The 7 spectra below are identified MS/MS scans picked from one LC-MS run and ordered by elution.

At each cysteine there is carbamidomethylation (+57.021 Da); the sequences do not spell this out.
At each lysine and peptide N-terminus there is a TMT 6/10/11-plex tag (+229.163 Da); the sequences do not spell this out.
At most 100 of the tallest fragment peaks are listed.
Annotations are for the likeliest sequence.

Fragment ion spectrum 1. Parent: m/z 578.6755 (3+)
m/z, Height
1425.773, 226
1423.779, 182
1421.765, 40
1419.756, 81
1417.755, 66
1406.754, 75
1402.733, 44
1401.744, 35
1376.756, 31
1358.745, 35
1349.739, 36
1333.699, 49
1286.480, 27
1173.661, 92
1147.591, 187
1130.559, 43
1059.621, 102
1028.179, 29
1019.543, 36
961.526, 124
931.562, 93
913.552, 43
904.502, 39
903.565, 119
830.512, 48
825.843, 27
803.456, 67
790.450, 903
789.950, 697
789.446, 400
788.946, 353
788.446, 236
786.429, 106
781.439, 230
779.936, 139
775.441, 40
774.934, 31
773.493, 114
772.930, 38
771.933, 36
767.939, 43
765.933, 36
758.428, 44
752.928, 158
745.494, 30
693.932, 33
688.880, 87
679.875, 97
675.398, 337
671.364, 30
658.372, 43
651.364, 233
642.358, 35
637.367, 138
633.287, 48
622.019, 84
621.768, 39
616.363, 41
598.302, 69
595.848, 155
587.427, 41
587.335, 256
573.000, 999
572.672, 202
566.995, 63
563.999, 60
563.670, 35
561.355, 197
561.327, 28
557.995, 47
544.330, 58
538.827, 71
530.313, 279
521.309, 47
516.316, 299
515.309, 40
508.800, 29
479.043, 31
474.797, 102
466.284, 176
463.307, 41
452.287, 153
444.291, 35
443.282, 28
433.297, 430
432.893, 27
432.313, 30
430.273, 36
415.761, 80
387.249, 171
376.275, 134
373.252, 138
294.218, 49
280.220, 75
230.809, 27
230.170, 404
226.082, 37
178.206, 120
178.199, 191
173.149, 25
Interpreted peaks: 230.17: tag ion, 294.22: b1^2+, 376.28: y1, 387.25: b3^2+, 415.76: b4^2+, 433.30: y2, 466.28: b5^2+, 521.31: b6-H2O^2+, 530.31: b6^2+, 544.33: y3-NH3, 561.36: y3, 572.67: prec-H2O^3+, 573.00: prec-NH3^3+, 587.34: b7^2+, 587.43: b1, 642.36: b8-H2O^2+, 651.36: b8^2+, 658.37: y4-NH3, 671.36: b9-NH3^2+, 675.40: y4, 679.88: b9^2+, 745.49: a3, 773.49: b3, 786.43: y5-NH3, 803.46: y5, 830.51: b4, 903.57: a5, 904.50: y6, 913.55: b5-H2O, 931.56: b5, 961.53: y7, 1059.62: b6, 1130.56: y9-NH3, 1147.59: y9, 1173.66: b7, 1358.75: b9
Suggested sequence: KGEGTQNQGK - 99%

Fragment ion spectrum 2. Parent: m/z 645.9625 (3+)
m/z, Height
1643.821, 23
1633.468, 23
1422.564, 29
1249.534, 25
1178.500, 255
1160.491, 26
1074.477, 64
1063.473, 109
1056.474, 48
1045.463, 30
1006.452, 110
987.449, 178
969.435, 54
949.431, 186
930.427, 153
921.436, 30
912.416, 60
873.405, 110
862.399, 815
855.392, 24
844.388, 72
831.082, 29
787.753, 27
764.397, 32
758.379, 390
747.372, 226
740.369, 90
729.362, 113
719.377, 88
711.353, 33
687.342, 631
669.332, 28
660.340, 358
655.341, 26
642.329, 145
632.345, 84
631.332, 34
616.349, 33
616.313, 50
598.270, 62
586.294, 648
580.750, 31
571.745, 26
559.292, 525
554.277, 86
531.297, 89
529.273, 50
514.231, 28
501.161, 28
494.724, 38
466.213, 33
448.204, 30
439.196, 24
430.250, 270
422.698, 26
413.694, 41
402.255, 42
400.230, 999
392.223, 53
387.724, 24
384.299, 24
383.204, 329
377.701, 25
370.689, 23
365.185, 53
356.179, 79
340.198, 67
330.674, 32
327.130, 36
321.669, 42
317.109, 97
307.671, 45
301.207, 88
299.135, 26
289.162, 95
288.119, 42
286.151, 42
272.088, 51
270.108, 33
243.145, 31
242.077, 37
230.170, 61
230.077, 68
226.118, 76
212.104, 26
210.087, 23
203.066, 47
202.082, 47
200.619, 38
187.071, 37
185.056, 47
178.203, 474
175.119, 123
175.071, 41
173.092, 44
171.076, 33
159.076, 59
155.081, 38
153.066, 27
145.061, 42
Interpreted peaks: 145.06: internal SG, 155.08: internal PG, 159.08: internal TG, 173.09: internal AT, 175.07: internal SD-CO, 175.12: y1, 185.06: internal SD-H2O, 187.07: internal DA, 200.62: y4^2+, 202.08: internal SGG, 203.07: internal SD, 226.12: internal PGA, 230.08: internal GGD, 230.17: tag ion, 270.11: internal DAT-H2O, 286.15: y3-NH3, 288.12: internal DAT, 301.21: b1, 317.11: internal DSGG, 370.69: y8-H2O^2+, 383.20: y4-NH3, 400.23: y4, 402.26: a2, 430.25: b2, 529.27: y5, 531.30: a3, 559.29: b3, 586.29: y6, 632.35: a4, 642.33: b4-H2O, 660.34: b4, 669.33: y7-H2O, 687.34: y7, 719.38: a5, 729.36: b5-H2O, 740.37: y8-H2O, 747.37: b5, 758.38: y8, 844.39: b6-H2O, 855.39: y9-H2O, 862.40: b6, 873.41: y9, 912.42: y10-H2O, 921.44: a7, 930.43: y10, 949.43: b7, 969.44: y11-H2O, 987.45: y11, 1006.45: b8, 1045.46: b9-H2O, 1056.47: y12-H2O, 1063.47: b9, 1074.48: y12, 1160.49: b10-H2O, 1178.50: b10, 1249.53: b11
Suggested sequence: AEETSDSGGDATGEPGAR - 99%

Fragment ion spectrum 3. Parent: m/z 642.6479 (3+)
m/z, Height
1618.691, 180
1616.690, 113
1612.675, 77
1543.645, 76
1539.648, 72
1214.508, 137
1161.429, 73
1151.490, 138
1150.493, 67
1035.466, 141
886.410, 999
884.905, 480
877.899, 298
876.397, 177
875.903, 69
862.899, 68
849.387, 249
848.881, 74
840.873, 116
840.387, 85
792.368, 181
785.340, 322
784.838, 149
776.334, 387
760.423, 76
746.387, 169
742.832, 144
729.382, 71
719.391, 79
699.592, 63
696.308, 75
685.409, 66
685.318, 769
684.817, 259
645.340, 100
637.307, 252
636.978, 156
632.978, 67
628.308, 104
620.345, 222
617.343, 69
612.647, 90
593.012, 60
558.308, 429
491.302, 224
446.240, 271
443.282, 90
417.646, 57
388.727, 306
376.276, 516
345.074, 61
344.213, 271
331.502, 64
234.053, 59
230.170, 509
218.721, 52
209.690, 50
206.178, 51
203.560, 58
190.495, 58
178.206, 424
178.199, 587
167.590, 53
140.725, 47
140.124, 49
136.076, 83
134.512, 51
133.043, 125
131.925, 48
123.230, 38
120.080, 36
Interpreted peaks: 133.04: imm(C(cam)), 230.17: tag ion, 344.21: b1, 376.28: y1, 388.73: y4^2+, 443.28: b2, 446.24: y5^2+, 491.30: y2, 558.31: b3, 617.34: a4, 620.35: y3, 628.31: b4-NH3, 645.34: b4, 684.82: y9^2+, 746.39: b5, 1035.47: b7, 1150.49: b8
Suggested sequence: NVDSTCEDREDK - 99%

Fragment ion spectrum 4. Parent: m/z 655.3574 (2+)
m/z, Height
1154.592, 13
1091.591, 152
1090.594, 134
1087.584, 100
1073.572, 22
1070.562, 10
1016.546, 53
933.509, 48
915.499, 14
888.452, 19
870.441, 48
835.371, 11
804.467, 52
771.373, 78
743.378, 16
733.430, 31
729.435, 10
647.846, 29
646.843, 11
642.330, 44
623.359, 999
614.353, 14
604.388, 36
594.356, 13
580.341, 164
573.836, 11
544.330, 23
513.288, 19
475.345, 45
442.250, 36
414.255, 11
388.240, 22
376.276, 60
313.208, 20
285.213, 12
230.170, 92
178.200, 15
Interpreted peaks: 230.17: tag ion, 376.28: y1, 442.25: b2-CH4SO, 475.35: y2, 513.29: b3-CH4SO, 604.39: y3, 623.36: prec-CH4SO^2+, 642.33: b4-CH4SO, 646.84: prec-NH3^2+, 733.43: y4, 771.37: b5-CH4SO, 804.47: y5, 835.37: b5, 870.44: b6-CH4SO, 915.50: y6-H2O, 933.51: y6
Suggested sequence: M[Oxidation]EAEEVK - 90%

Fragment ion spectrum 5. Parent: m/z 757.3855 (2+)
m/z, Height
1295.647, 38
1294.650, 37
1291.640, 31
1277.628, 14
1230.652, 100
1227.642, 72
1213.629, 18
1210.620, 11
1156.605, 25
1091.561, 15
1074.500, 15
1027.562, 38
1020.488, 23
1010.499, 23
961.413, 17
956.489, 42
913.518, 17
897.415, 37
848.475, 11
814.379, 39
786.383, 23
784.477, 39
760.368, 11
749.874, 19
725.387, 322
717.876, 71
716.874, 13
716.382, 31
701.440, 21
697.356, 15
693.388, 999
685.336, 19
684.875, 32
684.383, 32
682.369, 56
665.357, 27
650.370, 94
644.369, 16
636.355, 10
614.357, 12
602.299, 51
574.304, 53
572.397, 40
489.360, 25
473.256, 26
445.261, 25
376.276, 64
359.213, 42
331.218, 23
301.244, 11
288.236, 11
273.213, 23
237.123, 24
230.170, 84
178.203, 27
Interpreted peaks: 230.17: tag ion, 331.22: a1, 359.21: b1, 376.28: y1, 445.26: a2, 473.26: b2, 489.36: y2, 572.40: y3-CH4SO, 574.30: a3, 602.30: b3, 685.34: b4-CH4SO, 701.44: y4-CH4SO, 725.39: prec-CH4SO^2+, 814.38: b5-CH4SO, 848.48: y5-CH4SO, 961.41: b6-CH4SO, 1074.50: b7-CH4SO, 1091.56: y7-CH4SO
Suggested sequence: ENEM[Oxidation]EM[Oxidation]IK - 90%

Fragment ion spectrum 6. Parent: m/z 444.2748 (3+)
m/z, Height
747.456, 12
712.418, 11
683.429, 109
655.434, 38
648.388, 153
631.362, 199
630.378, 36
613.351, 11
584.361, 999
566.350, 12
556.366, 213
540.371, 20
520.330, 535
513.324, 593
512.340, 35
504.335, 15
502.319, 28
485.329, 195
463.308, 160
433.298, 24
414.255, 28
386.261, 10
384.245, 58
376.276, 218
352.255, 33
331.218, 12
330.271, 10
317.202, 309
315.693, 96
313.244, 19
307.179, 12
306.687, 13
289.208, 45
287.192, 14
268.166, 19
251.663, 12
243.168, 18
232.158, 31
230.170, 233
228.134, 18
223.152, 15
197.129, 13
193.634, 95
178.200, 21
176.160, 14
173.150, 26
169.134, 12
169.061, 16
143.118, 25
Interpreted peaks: 169.13: internal PV-CO, 197.13: internal PV, 223.15: y2-H2O^2+, 228.13: internal VQ, 230.17: tag ion, 232.16: y2^2+, 251.66: y3-H2O^2+, 268.17: internal PVA, 289.21: a1, 315.69: y4-H2O^2+, 317.20: b1, 376.28: y1, 386.26: a2, 414.26: b2, 463.31: y2, 485.33: a3, 502.32: y3-H2O, 513.32: b3, 520.33: y3, 556.37: a4, 566.35: b4-H2O, 584.36: b4, 630.38: y4-H2O, 631.36: y4-NH3, 648.39: y4, 655.43: a5, 683.43: b5, 747.46: y5
Suggested sequence: SPVAVQGSK - 99%

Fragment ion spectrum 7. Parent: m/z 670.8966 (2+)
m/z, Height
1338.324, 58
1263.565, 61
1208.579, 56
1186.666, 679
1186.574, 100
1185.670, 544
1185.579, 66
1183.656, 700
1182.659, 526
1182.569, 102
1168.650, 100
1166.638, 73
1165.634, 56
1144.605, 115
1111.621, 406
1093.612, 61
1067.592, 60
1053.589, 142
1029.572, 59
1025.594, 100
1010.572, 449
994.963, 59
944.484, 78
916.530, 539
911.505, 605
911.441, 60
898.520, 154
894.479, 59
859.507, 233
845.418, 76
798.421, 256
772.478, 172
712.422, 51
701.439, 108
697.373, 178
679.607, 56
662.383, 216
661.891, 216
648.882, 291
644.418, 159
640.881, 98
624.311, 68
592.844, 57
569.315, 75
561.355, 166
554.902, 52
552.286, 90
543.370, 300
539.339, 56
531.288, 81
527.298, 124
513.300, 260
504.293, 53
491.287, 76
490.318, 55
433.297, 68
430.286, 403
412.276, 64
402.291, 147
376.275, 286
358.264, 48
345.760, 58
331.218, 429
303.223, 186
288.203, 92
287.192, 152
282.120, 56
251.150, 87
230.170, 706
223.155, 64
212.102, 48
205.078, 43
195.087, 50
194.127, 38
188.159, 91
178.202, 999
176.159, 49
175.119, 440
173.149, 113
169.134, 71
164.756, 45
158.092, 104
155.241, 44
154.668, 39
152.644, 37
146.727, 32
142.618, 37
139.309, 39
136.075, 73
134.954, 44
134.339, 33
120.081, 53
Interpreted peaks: 158.09: y1-NH3, 175.12: y1, 230.17: tag ion, 282.12: internal SGH, 288.20: y2, 303.22: a1, 331.22: b1, 402.29: a2, 412.28: b2-H2O, 430.29: b2, 527.30: b9^2+, 543.37: b3, 552.29: y5-NH3, 569.32: y5, 644.42: b4, 661.89: prec-H2O^2+, 662.38: prec-NH3^2+, 697.37: y7, 701.44: b5, 772.48: b6, 798.42: y8, 859.51: b7, 894.48: y9-NH3, 898.52: b8-H2O, 911.51: y9, 916.53: b8, 1010.57: y10, 1025.59: a9, 1053.59: b9
Suggested sequence: TVLTGASGHLR - 99%

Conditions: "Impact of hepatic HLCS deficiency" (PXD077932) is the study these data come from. Sampled organism(s): Mus musculus. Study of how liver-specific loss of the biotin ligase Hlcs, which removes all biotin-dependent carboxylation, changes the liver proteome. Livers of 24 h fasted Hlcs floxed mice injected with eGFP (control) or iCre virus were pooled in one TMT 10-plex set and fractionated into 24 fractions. Sample conditions: run type: fraction series; material: liver; genotype: Hlcs floxed; time: 24 h fasted; tmt mix: eGFP-injected control and iCre-injected Hlcs liver knockout; fraction: 6. The enzyme used for digestion was trypsin. Run on Orbitrap Fusion Lumos, fragmented with HCD.